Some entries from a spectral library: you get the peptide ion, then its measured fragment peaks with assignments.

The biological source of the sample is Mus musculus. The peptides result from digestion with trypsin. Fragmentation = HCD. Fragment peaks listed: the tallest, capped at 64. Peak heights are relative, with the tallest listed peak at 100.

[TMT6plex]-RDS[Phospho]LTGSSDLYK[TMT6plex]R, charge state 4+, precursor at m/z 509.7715
110.072 8
112.088 5 imm(R-NH3)
136.076 29 imm(Y)
155.118 6
175.119 43 y1
193.640 28 b1^2
215.161 79
230.171 35 whole tag
251.154 47 b2^2
260.158 6
271.667 6
271.750 6
280.672 7
285.664 80 b3-H3PO4^2
328.209 10
383.725 8
404.767 100 y4^2
455.753 8
480.773 10
485.277 51 p-H3PO4^4
489.779 28
515.352 18 y2-NH3
529.796 7
553.295 23
556.784 19
565.787 57 b9-H3PO4^2
568.817 8 y8-H2O^2
571.307 9
574.795 36
577.824 51 y8^2
628.349 46 y9^2
678.411 7 y3-NH3
684.890 8 y10^2
Reliability: strong, 95%